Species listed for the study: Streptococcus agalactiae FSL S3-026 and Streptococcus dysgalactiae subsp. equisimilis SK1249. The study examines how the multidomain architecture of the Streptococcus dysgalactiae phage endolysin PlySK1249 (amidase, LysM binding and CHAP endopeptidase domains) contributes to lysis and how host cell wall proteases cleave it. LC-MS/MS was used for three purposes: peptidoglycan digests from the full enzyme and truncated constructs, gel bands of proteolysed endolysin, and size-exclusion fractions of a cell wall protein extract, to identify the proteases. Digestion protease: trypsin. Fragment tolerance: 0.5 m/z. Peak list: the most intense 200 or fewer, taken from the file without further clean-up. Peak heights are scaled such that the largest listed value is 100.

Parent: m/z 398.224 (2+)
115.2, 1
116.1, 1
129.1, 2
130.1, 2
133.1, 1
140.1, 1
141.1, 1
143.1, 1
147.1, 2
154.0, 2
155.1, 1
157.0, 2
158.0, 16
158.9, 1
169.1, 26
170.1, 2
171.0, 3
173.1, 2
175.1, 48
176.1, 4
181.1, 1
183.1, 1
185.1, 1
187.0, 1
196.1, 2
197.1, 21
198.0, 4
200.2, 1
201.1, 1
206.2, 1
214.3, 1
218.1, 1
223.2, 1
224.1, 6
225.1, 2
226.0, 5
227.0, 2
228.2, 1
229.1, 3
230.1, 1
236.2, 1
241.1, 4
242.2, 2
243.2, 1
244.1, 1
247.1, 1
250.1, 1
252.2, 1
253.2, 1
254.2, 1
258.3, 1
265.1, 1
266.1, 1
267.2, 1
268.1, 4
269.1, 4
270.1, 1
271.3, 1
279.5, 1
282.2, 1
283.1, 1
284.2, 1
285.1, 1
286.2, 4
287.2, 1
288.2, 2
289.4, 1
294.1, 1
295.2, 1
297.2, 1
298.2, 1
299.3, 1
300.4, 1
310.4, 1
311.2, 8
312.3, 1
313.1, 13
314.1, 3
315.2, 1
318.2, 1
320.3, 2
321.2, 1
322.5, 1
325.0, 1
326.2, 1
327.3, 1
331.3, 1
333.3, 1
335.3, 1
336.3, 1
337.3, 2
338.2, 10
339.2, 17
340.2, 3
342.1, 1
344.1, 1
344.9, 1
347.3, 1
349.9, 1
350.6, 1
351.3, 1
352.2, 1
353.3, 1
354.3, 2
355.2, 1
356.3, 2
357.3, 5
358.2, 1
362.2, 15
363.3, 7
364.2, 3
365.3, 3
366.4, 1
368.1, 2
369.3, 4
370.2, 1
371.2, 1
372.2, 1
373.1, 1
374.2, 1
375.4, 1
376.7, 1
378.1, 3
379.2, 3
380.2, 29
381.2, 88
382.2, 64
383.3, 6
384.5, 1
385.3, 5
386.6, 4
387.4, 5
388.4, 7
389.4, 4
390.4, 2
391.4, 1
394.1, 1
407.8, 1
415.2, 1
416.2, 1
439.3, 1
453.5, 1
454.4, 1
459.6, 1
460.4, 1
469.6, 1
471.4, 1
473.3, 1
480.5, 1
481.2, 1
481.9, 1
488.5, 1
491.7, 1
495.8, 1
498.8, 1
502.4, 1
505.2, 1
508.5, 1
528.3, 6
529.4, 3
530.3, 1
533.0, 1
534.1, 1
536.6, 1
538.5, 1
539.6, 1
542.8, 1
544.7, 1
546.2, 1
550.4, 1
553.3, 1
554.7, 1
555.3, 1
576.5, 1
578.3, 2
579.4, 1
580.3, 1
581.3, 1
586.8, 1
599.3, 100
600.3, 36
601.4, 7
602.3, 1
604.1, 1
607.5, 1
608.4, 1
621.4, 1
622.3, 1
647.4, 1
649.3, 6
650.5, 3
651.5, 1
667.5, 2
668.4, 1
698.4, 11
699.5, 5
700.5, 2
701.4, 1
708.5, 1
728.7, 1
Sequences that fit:
* PVAFYAK: near certain
Modified residues: none
Molecular formula: C40H58N8O9
Matched intensity: 42%
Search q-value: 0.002
Cleavage: one end was not made by the enzyme
Order not fixed by the main ion series: none
Fragment annotation: 130.1 -> y1-NH3+; 147.1 -> y1+; 169.1 -> a2+; 197.1 -> b2+; 268.1 -> b3+; 381.2 -> y3+; 528.3 -> y4+; 529.4 -> y4+ isotope; 578.3 -> b5+; 579.4 -> b5+ isotope; 599.3 -> y5+; 600.3 -> y5+ isotope; 649.3 -> b6+; 650.5 -> b6+ isotope; 698.4 -> y6+; 699.5 -> y6+ isotope